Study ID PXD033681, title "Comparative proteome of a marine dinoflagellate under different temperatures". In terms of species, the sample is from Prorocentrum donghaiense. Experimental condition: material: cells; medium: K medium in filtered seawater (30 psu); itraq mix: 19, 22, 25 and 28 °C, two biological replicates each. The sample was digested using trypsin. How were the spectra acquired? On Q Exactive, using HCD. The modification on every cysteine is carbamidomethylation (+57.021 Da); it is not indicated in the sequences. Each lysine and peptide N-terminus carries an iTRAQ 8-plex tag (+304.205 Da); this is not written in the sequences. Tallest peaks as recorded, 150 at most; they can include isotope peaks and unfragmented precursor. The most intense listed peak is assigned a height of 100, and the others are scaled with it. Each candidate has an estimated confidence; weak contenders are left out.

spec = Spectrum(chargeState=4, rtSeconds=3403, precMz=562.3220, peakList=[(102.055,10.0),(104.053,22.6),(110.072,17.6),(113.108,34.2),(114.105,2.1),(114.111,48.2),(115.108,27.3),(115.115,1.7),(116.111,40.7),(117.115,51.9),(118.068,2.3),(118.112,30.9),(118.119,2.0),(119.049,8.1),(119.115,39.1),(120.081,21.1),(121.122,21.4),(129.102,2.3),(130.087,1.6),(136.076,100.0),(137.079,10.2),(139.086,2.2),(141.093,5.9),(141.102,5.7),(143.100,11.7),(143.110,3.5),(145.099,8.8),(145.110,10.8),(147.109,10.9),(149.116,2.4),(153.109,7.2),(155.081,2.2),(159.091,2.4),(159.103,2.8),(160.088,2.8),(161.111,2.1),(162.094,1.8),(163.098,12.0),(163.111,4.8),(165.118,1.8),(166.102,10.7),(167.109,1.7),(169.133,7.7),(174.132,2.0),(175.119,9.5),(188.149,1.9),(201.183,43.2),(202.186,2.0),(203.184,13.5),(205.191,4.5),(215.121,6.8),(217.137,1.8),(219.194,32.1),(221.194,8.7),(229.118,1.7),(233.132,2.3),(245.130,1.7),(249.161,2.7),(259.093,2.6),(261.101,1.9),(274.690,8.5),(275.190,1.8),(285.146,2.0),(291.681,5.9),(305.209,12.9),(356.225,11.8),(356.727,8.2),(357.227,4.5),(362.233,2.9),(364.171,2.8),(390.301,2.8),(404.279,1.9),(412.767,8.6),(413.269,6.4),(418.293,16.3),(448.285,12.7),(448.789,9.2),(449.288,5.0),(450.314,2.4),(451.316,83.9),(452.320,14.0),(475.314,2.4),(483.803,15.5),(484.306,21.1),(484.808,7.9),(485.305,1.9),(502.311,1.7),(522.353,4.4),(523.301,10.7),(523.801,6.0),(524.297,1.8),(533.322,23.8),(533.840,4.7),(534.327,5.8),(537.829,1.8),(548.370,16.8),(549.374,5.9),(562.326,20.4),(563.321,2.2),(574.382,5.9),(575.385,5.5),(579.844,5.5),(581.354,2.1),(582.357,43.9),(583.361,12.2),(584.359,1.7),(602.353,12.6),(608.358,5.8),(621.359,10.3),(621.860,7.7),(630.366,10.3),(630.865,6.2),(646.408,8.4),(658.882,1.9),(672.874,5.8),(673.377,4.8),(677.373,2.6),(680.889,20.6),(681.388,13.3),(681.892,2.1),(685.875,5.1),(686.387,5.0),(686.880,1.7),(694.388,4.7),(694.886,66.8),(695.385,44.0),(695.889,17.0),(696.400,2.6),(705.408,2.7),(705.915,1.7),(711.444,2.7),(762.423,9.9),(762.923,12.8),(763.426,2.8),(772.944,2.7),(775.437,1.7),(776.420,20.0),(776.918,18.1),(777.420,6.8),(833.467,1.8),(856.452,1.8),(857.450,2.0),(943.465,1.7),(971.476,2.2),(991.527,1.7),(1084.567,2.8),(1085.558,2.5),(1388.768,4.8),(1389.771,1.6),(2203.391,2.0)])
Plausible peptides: {"LDLAGRDLTEYLMK": 0.99}
Formula: C86[13C]14H168N24[15N]2O29S
Monoisotopic mass: 2245.2602 Da
Precursor error: -0.6 ppm
Matched intensity: 59%
Bonds covered: 10 of 13
Annotated peaks: 102.055 [Imm-E], 104.053 [Imm-M], 113.108 [reporter], 114.105 [reporter], 114.111 [reporter], 115.108 [reporter], 115.115 [reporter], 116.111 [reporter], 117.115 [reporter], 118.112 [reporter], 118.119 [reporter], 119.115 [reporter], 121.122 [reporter], 136.076 [Imm-Y], 137.079 [Imm-Y 13C], 217.137 [internal LM-CO], 229.118 [internal DL], 245.130 [internal LM], 291.681 [y2++], 390.301 [a1], 418.293 [b1], 451.316 [y1], 452.320 [y1 13C], 523.301 [b7++], 523.801 [b7++ 13C], 533.322 [b2], 534.327 [b2 13C], 562.326 [prec++++], 579.844 [b8++], 582.357 [y2], 583.361 [y2 13C], 584.359 [y2 13C2], 621.359 [b9-H2O++], 621.860 [b9-H2O++ 13C], 630.366 [b9++], 630.865 [b9++ 13C], 646.408 [b3], 685.875 [b10-H2O++], 694.886 [b10++], 695.385 [b10++ 13C], 695.889 [b10++ 13C2], 776.420 [b11++], 776.918 [b11++ 13C], 777.420 [b11++ 13C2], 1388.768 [b10], 1389.771 [b10 13C]